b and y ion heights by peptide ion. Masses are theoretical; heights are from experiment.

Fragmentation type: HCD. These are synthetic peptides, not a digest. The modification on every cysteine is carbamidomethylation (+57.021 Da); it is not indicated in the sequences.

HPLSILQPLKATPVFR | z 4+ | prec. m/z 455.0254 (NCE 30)
175.119 | 4 (y1)
235.119 | 15 (b2)
259.658 | 13 (y4++)
322.187 | 12 (y2)
331.205 | 7 (b6++)
343.547 | 6 (y9+++)
348.203 | 3 (b3)
409.748 | 21 (y7++)
421.256 | 8 (y3)
435.235 | 13 (b4)
466.290 | 8 (y8++)
514.816 | 100 (y9++)
518.309 | 29 (y4)
548.319 | 56 (b5)
578.846 | 3 (y10++)
599.869 | 2 (b11++)
619.356 | 13 (y5)
635.388 | 3 (y11++)
650.393 | 2 (b12++)
661.403 | 27 (b6)
690.393 | 26 (y6)
789.462 | 3 (b7)
818.488 | 16 (y7)
931.572 | 4 (y8)

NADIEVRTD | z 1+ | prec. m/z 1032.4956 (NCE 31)
186.087 | 10 (b2)
301.114 | 18 (b3)
391.194 | 9 (y3)
414.198 | 13 (b4)
490.262 | 51 (y4)
543.241 | 20 (b5)
619.305 | 7 (y5)
642.309 | 4 (b6)
732.389 | 100 (y6)
798.410 | 20 (b7)
847.416 | 6 (y7)
899.458 | 12 (b8)

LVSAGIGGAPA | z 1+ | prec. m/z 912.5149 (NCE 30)
187.108 | 100 (y2)
213.160 | 13 (b2)
258.145 | 13 (y3)
300.192 | 11 (b3)
315.166 | 13 (y4)
371.229 | 8 (b4)
372.188 | 7 (y5)
428.250 | 64 (b5)
485.272 | 23 (y6)
541.334 | 27 (b6)
542.293 | 19 (y7)
598.356 | 8 (b7)
613.330 | 42 (y8)
655.377 | 23 (b8)
700.362 | 4 (y9)
726.414 | 35 (b9)

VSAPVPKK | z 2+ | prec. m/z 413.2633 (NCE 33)
147.113 | 24 (y1)
187.108 | 13 (b2)
258.145 | 4 (b3)
275.208 | 11 (y2)
284.694 | 19 (y5++)
320.213 | 4 (y6++)
372.261 | 100 (y3)
471.329 | 8 (y4)
568.382 | 27 (y5)
639.419 | 17 (y6)
726.451 | 32 (y7)

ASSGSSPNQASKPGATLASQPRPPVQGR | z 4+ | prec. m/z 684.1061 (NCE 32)
159.076 | 19 (b2)
175.119 | 1 (y1)
303.130 | 2 (b4)
390.162 | 2 (b5)
453.767 | 4 (y8++)
477.194 | 1 (b6)
544.637 | 14 (y16+++)
561.312 | 5 (y10++)
587.336 | 7 (y17+++)
596.831 | 8 (y11++)
616.346 | 5 (y18+++)
653.373 | 10 (y6)
682.712 | 10 (y20+++)
703.897 | 7 (y13++)
720.726 | 11 (y21+++)
739.415 | 5 (y14++)
753.077 | 100 (y22+++)
767.926 | 11 (y15++)
782.088 | 31 (y23+++)
811.098 | 18 (y24+++)
816.452 | 99 (y16++)
830.105 | 35 (y25+++)
853.768 | 10 (b27+++)
859.116 | 43 (y26+++)
880.500 | 7 (y17++)
888.127 | 5 (y27+++)
924.016 | 18 (y18++)
959.534 | 13 (y19++)
1023.564 | 5 (y20++)
1080.585 | 2 (y21++)
1129.112 | 2 (y22++)

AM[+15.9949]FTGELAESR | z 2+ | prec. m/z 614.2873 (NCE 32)
175.119 | 5 (y1)
219.080 | 47 (b2)
262.151 | 19 (y2)
366.148 | 9 (b3)
391.194 | 7 (y3)
462.231 | 15 (y4)
467.196 | 3 (b4)
575.315 | 22 (y5)
704.357 | 8 (y6)
761.379 | 54 (y7)
862.427 | 55 (y8)
1009.495 | 100 (y9)

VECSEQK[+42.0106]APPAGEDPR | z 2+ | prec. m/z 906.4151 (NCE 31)
175.119 | 3 (y1)
229.118 | 4 (b2)
272.172 | 100 (y2)
387.199 | 2 (y3)
389.149 | 6 (b3)
419.706 | 1 (y8++)
476.181 | 1 (b4)
573.263 | 5 (y5)
605.224 | 3 (b5)
644.300 | 2 (y6)
733.282 | 3 (b6)
741.353 | 9 (y7)
838.405 | 100 (y8)
903.388 | 7 (b7)
909.442 | 27 (y9)
974.425 | 6 (b8)
1079.548 | 10 (y10)
1207.607 | 5 (y11)
1336.649 | 2 (y12)
1423.681 | 3 (y13)

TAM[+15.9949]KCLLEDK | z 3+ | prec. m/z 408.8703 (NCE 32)
147.113 | 50 (y1)
173.092 | 34 (b2)
252.637 | 2 (y4++)
262.140 | 100 (y2)
304.630 | 3 (b5++)
320.127 | 3 (b3)
361.172 | 2 (b6++)
391.182 | 40 (y3)
448.222 | 5 (b4)
453.242 | 18 (y7++)
504.266 | 61 (y4)
526.759 | 24 (y8++)
562.278 | 13 (y9++)
608.253 | 15 (b5)
617.350 | 30 (y5)
721.337 | 6 (b6)
777.381 | 52 (y6)
905.476 | 28 (y7)

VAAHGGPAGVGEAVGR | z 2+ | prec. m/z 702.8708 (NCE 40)
171.113 | 19 (b2)
175.119 | 16 (y1)
232.140 | 9 (y2)
242.150 | 3 (b3)
331.209 | 5 (y3)
379.209 | 8 (b4)
402.246 | 24 (y4)
436.230 | 6 (b5)
456.749 | 1 (y10++)
493.252 | 7 (b6)
531.289 | 3 (y5)
582.299 | 21 (y13++)
587.304 | 2 (b14++)
588.310 | 17 (y6)
617.818 | 2 (y14++)
653.337 | 3 (y15++)
661.342 | 1 (b8)
687.378 | 7 (y7)
718.363 | 4 (b9)
744.400 | 17 (y8)
815.437 | 7 (y9)
817.432 | 2 (b10)
874.453 | 1 (b11)
912.490 | 33 (y10)
969.511 | 40 (y11)
1003.496 | 1 (b12)
1026.533 | 100 (y12)
1163.592 | 6 (y13)
1234.629 | 3 (y14)

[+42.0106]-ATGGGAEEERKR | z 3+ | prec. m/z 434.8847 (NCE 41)
175.119 | 100 (y1)
230.161 | 5 (y3++)
294.682 | 22 (y4++)
303.214 | 13 (y2)
359.204 | 14 (y5++)
423.725 | 7 (y6++)
459.244 | 12 (y7++)
487.754 | 23 (y8++)
516.265 | 45 (y9++)
544.776 | 65 (y10++)
595.300 | 12 (y11++)
846.443 | 4 (y6)

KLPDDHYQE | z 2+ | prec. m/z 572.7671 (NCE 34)
148.060 | 5 (y1)
242.186 | 24 (b2)
276.119 | 7 (y2)
353.680 | 3 (b6++)
435.211 | 2 (b7++)
439.182 | 5 (y3)
452.178 | 19 (y7++)
499.241 | 5 (b8++)
576.241 | 8 (y4)
691.268 | 12 (y5)
706.352 | 8 (b6)
806.295 | 5 (y6)
869.415 | 7 (b7)
903.348 | 100 (y7)
1016.432 | 10 (y8)

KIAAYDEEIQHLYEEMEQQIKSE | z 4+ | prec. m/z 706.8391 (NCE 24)
148.060 | 13 (y1)
235.092 | 33 (y2)
242.186 | 9 (b2)
302.669 | 5 (y5++)
313.223 | 1 (b3)
363.187 | 45 (y3)
366.698 | 12 (y6++)
384.261 | 2 (b4)
431.219 | 5 (y7++)
460.722 | 2 (b8++)
476.271 | 39 (y4)
496.740 | 4 (y8++)
525.600 | 2 (b13+++)
547.324 | 2 (b5)
568.614 | 2 (b14+++)
604.330 | 34 (y5)
611.628 | 5 (b15+++)
649.822 | 5 (b11++)
655.308 | 2 (b16+++)
662.351 | 3 (b6)
698.323 | 8 (b17+++)
706.364 | 18 (b12++)
732.389 | 25 (y6)
741.009 | 2 (b18+++)
783.695 | 8 (b19+++)
787.896 | 19 (b13++)
791.393 | 2 (b7)
821.390 | 2 (b20+++)
852.417 | 29 (b14++)
861.431 | 12 (y7)
893.099 | 8 (b22+++)
916.939 | 100 (b15++)
920.436 | 3 (b8)
982.459 | 41 (b16++)
992.472 | 2 (y8)
1046.980 | 27 (b17++)
1111.010 | 7 (b18++)
1161.579 | 1 (b10)
1175.039 | 8 (b19++)
1231.581 | 6 (b20++)